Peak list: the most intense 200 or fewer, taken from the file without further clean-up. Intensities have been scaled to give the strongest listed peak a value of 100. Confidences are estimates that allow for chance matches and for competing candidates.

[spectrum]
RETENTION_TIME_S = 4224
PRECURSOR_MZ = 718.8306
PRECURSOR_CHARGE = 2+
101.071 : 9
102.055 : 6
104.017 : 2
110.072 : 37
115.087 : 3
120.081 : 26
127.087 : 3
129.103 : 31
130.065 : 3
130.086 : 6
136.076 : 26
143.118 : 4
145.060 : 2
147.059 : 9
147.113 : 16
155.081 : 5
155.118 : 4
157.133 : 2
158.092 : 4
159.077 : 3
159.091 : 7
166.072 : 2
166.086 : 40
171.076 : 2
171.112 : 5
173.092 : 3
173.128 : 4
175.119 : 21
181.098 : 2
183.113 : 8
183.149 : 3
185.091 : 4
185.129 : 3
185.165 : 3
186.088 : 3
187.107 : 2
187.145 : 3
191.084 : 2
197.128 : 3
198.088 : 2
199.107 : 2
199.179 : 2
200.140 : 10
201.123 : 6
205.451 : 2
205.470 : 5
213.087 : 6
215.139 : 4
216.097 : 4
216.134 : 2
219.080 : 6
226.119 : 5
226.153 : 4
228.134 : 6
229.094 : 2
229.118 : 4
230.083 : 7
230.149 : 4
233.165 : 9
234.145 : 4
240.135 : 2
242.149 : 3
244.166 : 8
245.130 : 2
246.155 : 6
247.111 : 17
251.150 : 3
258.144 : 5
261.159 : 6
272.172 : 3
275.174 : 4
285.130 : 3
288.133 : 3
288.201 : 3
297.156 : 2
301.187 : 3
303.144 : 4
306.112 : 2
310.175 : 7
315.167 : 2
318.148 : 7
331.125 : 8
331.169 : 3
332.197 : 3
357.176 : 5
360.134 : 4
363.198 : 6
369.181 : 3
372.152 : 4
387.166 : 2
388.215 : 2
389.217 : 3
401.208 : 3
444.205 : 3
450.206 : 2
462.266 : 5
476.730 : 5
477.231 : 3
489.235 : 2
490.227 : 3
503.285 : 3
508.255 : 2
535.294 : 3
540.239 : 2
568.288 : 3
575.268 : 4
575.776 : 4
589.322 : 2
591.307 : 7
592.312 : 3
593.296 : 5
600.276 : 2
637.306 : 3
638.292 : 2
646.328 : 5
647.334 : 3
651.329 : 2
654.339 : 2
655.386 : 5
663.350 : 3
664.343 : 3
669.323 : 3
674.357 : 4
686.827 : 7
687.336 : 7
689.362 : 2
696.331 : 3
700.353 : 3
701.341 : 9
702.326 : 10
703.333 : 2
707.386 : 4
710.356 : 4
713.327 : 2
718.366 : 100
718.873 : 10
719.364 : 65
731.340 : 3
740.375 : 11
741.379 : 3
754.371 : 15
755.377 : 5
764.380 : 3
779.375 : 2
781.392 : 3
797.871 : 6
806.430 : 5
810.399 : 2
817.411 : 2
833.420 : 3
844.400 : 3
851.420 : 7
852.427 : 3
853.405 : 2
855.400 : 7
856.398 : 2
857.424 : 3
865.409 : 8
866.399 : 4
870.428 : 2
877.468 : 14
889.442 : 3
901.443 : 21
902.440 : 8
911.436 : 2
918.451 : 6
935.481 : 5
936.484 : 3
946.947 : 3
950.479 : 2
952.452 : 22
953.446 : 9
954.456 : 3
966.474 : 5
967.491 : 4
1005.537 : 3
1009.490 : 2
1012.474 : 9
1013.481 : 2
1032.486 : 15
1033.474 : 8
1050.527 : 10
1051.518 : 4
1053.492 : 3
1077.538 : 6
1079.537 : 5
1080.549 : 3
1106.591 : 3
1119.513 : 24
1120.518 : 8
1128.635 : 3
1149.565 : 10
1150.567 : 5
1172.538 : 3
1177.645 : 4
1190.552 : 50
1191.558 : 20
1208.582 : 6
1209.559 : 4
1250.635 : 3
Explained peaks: 175.119 y1, 363.198 y3, 462.266 y4, 591.307 y5, 754.371 y6, 901.443 y7, 1032.486 y8, 1119.513 y9, 1190.552 y10, 247.111 b2, 318.148 b3, 158.092 y1-17, 369.181 y6-17^2, 1172.538 y10-18, 183.113 b2-64, 387.166 b4-18, 686.827 prec-64^2, 306.112 internal M[Oxidation]AS, 102.055 imm(E), 120.081 imm(F), 136.076 imm(Y), 592.312 y5+i, 755.377 y6+i, 902.440 y7+i, 1120.518 y9+i, 1191.558 y10+i
Plausible peptides:
  VM[Oxidation]ASMFYEVSTR [confident, 99%]
Theoretical neutral mass: 1435.6476 Da; Cleavages seen: 9 of 11; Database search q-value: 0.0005; Order not shown by the fragments: V1-M2, S10-T11

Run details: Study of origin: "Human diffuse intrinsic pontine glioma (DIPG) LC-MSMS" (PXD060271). Sample source (organism): Homo sapiens. Proteins were proteolysed with trypsin. The instrument in this experiment was Q Exactive HF; ions were fragmented by HCD.